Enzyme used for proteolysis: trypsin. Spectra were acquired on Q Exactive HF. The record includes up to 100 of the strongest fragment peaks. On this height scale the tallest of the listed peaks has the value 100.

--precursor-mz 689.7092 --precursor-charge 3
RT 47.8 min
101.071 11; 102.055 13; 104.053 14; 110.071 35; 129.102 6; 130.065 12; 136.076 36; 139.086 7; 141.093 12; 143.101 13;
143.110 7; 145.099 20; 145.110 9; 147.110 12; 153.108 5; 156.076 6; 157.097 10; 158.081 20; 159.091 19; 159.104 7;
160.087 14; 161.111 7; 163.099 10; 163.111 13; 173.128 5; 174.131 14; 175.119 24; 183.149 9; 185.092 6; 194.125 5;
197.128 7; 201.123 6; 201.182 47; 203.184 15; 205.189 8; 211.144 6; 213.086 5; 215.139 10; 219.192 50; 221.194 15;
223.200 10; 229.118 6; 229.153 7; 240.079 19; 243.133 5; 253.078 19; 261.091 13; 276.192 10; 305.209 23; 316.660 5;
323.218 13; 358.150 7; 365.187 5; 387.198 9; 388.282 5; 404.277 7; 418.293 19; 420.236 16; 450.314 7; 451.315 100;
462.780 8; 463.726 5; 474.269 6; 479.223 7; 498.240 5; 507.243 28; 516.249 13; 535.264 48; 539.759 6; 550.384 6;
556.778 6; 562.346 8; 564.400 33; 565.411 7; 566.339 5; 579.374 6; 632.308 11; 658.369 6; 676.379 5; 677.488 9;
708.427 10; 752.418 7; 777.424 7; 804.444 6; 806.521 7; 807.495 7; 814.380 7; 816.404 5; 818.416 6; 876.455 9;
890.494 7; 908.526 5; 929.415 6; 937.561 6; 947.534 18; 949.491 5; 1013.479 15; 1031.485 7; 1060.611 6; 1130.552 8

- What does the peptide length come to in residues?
  Residues: 13.

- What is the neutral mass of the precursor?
  2066.106 Da, from (m/z − 1.00728) × 3.

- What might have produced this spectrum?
  (+304.21)-DDPPSQSVMELLK(+304.21) 99%

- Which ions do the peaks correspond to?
  101.071: imm Q | 102.055: imm E | 104.053: imm M | 305.209: cleaved tag | 420.236: b1 | 451.315: y1 | 535.264: b2 | 564.400: y2 | 632.308: b3 | 677.488: y3 | 806.521: y4 | 816.404: b5 | 937.561: y5 | 1013.479: b7-H2O | 1031.485: b7 | 1130.552: b8
Probably mixed in: (+304.21)-LEETLGLTTVEQK(+304.21), 3+, precursor 690.41. Ions: 579.374: y2 | 676.379: b3 | 777.424: b4 | 908.526: y5 | 947.534: b6 | 1060.611: b7